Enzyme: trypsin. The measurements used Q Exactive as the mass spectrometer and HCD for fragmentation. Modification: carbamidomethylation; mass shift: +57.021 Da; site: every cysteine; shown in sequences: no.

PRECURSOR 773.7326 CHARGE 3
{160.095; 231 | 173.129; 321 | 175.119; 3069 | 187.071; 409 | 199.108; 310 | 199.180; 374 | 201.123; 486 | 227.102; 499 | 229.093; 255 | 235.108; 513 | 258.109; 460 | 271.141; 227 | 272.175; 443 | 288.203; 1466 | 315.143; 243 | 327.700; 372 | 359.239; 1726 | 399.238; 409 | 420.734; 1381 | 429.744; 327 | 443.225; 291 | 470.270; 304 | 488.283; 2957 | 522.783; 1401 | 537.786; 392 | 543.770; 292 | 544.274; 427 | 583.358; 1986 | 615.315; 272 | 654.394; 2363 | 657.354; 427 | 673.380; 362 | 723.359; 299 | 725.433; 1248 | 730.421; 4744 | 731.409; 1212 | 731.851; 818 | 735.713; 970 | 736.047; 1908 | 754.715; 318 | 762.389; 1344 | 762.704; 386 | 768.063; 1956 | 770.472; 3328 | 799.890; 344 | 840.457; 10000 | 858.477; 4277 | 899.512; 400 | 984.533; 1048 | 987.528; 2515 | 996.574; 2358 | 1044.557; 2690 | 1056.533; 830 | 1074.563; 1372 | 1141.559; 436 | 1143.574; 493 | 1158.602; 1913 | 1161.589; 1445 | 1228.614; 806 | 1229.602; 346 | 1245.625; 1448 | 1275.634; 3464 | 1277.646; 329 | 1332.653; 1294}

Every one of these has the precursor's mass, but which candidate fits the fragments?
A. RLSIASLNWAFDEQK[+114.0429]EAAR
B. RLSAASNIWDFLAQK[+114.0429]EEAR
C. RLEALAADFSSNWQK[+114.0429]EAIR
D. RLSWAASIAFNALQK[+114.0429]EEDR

C

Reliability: confident
Ion assignments: {"y1": 175.119, "internal AD": 187.071, "internal FS": 235.108, "internal AAD": 258.109, "y2": 288.203, "internal WQ": 315.143, "b6++": 327.700, "y3": 359.239, "b3": 399.238, "b8++": 420.734, "y6++": 429.744, "internal K[+114.0429]EA": 443.225, "b4": 470.270, "y4": 488.283, "y7++": 522.783, "b10++": 537.786, "b5": 583.358, "b6": 654.394, "b7": 725.433, "y5": 730.421, "y11-NH3++": 731.851, "precursor-NH3+++": 768.063, "b8": 840.457, "y6": 858.477, "b9": 987.528, "y7": 1044.557, "b10-H2O": 1056.533, "b10": 1074.563, "y8-NH3": 1141.559, "b11-H2O": 1143.574, "y8": 1158.602, "b11": 1161.589, "y9-NH3": 1228.614, "y9": 1245.625, "b12": 1275.634, "y10": 1332.653}